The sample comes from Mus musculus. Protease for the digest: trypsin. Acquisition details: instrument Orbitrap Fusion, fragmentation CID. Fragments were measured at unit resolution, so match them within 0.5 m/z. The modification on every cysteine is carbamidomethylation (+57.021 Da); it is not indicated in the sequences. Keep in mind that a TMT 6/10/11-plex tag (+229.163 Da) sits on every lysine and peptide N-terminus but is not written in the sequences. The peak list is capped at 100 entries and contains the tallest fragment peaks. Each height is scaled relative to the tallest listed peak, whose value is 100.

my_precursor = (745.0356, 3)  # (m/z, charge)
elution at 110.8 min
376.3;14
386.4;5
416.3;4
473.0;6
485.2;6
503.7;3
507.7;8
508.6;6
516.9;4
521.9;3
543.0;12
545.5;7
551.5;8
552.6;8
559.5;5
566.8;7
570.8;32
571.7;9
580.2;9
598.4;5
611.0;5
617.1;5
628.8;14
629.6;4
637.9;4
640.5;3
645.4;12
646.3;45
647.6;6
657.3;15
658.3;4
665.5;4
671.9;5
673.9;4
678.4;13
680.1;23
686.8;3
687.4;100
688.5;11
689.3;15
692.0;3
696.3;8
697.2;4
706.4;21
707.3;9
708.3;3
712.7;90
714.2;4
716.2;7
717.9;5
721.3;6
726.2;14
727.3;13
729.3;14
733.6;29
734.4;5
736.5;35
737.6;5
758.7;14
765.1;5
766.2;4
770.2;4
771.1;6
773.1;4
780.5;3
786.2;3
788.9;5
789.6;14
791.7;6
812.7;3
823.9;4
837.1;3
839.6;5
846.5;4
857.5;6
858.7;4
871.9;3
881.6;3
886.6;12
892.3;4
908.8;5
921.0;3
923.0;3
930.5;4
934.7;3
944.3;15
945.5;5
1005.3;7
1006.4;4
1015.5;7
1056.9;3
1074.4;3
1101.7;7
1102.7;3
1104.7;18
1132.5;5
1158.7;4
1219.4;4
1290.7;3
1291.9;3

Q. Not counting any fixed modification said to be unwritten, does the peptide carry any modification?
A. Affirmative: phosphorylation on S16.

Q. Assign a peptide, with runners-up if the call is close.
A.
  SDIAAAQQSGMSLSNS[Phospho]K, probability 99%

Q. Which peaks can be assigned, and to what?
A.
y1 376.3
y3-H3PO4 559.5
b10-H2O²⁺ 570.8
b10²⁺ 580.2
b11²⁺ 645.4
y4-H3PO4 646.3
y3 657.3
y3 M+1 658.3
b12-H2O²⁺ 680.1
b5 687.4
b5 M+1 688.5
y11-H3PO4²⁺ or b12²⁺ 689.3
precursor-H3PO4³⁺ 712.7
y11-H2O²⁺ 729.3
b13-H2O²⁺ 736.5
b6 758.7
y6-H3PO4 846.5
y5 857.5
b7 886.6
y6 944.3
b9 1101.7
b9 M+1 1102.7
y8 1132.5
b10 1158.7

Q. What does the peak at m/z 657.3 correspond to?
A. The peak at m/z 657.3 is the ion y3, which here means the last 3 residues (NSK), charge 1+.

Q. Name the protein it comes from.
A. Septin 8 (Septin8, B1AQZ0), residues 431 to 447.

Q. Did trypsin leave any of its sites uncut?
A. No missed cleavages.

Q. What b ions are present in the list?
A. b5, b6, b7, b9, b10 and b11.